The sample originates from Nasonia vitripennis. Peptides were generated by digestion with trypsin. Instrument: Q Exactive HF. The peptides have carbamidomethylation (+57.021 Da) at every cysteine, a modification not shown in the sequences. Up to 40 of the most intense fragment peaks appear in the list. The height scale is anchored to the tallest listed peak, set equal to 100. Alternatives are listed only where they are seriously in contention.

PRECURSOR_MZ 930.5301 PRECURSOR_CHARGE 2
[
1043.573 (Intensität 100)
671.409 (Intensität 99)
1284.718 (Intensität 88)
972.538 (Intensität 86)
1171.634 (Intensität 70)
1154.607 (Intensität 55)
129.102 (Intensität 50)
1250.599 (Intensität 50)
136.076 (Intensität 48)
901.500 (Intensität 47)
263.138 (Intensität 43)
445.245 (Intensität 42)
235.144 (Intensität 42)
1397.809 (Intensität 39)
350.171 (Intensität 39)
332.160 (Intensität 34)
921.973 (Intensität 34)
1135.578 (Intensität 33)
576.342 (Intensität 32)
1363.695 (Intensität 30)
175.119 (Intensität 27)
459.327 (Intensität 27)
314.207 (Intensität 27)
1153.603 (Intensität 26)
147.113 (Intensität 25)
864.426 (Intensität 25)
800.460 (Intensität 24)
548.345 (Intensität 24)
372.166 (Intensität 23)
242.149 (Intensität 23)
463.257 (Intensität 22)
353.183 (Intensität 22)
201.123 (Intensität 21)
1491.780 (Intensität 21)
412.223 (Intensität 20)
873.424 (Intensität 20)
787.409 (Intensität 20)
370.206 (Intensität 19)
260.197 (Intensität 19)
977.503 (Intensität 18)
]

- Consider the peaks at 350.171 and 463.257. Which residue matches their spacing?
  The spacing of 113.086 matches leucine or isoleucine (L/I), whose residue mass is 113.084.

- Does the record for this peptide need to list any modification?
  No, nothing to report.

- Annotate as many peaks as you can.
  129.102 y_1-H2O
136.076 immonium Y
147.113 y_1
201.123 internal SL
235.144 a_2
242.149 internal LQ
260.197 y_2
263.138 b_2
314.207 internal SLL
332.160 b_3-H2O
350.171 b_3
445.245 b_4-H2O
459.327 y_4
463.257 b_4
548.345 a_5
576.342 b_5
671.409 y_6
800.460 y_7
901.500 y_8
972.538 y_9
1043.573 y_10
1154.607 y_11-NH3
1171.634 y_11
1284.718 y_12
1397.809 y_13

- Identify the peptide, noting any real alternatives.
  #1 YVSLLLQAATEPDAKLK 0.99